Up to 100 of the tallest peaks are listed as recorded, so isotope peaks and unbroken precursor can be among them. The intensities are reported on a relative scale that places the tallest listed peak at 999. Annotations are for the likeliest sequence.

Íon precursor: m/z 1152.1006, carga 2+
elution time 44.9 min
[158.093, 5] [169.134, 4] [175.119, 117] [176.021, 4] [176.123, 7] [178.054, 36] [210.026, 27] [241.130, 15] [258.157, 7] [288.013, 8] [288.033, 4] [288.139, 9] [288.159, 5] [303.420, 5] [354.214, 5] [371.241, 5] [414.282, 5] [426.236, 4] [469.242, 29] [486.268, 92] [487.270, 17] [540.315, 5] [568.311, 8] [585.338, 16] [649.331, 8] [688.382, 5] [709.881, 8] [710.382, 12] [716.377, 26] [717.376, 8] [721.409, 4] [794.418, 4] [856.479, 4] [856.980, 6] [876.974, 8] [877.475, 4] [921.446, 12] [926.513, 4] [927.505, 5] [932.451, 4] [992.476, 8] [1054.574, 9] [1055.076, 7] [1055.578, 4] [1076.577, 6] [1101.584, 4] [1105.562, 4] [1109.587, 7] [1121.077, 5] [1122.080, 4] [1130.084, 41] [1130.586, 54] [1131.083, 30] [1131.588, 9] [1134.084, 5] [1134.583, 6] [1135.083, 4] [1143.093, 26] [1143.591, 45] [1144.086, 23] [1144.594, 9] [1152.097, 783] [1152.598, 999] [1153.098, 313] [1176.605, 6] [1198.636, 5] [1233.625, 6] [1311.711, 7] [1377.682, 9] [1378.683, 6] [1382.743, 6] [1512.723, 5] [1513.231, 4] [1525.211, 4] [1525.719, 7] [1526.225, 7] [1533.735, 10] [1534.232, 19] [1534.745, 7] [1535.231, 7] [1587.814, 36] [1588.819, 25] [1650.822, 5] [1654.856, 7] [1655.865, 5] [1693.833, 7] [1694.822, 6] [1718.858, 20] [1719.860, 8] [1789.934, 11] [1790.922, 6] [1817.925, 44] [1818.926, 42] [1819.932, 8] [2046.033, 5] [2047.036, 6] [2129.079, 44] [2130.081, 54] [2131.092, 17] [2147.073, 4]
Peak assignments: 175.119 y1 +R, 649.331 y5, 921.446 y8 +GTN, 992.476 y9 +A, 1105.562 y10 +L, 1176.605 y11 +A, 1233.625 y12 +G, 1377.682 y14 +GS, 1587.814 y16 +PL, 794.418 y16++, 1718.858 y17 +M, 2046.033 y20 +LDV, 1101.584 y21++ +R, 258.157 b2 +TR, 371.241 b3 +L, 486.268 b4 +D, 585.338 b5 +V, 716.377 b6 +M, 926.513 b8 +PL, 1198.636 b12, 1311.711 b13 +L, 1382.743 b14 +A, 1654.856 b17 +GTN, 1817.925 b18 +Y, 2129.079 b21 +PVD, 158.093 y1-NH3, 241.130 b2-NH3, 354.214 b3-NH3, 469.242 b4-NH3, 568.311 b5-NH3, 1109.587 b11-H2O, 688.382 a6, 1789.934 a18, 1143.093 prec-H2O++, 1143.591 prec-NH3++, 1152.097 prec++, 176.123 y1 isotope, 487.270 b4 isotope, 717.376 b6 isotope, 1144.086 prec-NH3++ isotope, 1144.594 prec-NH3++ 2nd isotope, 1152.598 prec++ isotope, 1153.098 prec++ 2nd isotope, 1378.683 y14 isotope, 1588.819 y16 isotope, 1655.865 b17 isotope, 1719.860 y17 isotope, 1790.922 a18 isotope, 1818.926 b18 isotope, 1819.932 b18 2nd isotope, 2047.036 y20 isotope, 2130.081 b21 isotope, 2131.092 b21 2nd isotope
Candidate sequences: {"TRLDVMPLGSGALAGTNYPVDR": "99%"}
Calculated monoisotopic mass: 2302.1740 Da; Error: +5.5 ppm; Share of listed intensity explained: 87%; Cleavages seen: 15 of 21; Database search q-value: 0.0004; Protein's organism: Candidatus Nitrospira; Residues whose order the peaks leave open: P7-L8, G9-S10, G15-N17, P19-D21

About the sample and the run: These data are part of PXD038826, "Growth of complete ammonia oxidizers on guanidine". Origin (species): Candidatus Nitrospira inopinata. Cells lysed in urea/thiourea, reduced with DTT, alkylated with iodoacetamide, trypsin digested, desalted on C18 ZipTips; nanoLC-MS on Q Exactive HF, Orbitrap MS 350-1550 m/z at 120,000 resolution. Digestion enzyme: trypsin. How were the spectra acquired? On Q Exactive HF, using HCD.